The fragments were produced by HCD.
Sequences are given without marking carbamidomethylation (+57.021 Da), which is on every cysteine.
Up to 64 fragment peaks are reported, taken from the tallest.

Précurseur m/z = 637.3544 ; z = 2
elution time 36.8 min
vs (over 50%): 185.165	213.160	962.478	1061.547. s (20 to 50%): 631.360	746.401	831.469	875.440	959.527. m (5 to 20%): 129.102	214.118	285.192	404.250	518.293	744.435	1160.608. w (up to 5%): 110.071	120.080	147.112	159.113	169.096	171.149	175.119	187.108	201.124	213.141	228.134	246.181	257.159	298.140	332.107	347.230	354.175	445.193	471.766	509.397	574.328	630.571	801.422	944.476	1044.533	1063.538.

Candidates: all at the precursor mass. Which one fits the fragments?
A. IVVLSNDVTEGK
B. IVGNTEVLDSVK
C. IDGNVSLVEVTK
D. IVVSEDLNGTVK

Choose D, IVVSEDLNGTVK.

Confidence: very strong, 99%
Assigned peaks: 129.10 = y1-H2O, 147.11 = y1, 159.11 = internal-VS-CO, 169.10 = internal-VS-H2O, 185.17 = a2, 187.11 = internal-VS, 201.12 = internal-TV, 213.16 = b2, 228.13 = internal-LN, 246.18 = y2, 332.11 = internal-SED, 347.23 = y3, 404.25 = y4, 445.19 = internal-SEDL, 518.29 = y5, 746.40 = y7, 875.44 = y8, 962.48 = y9, 1061.55 = y10, 1160.61 = y11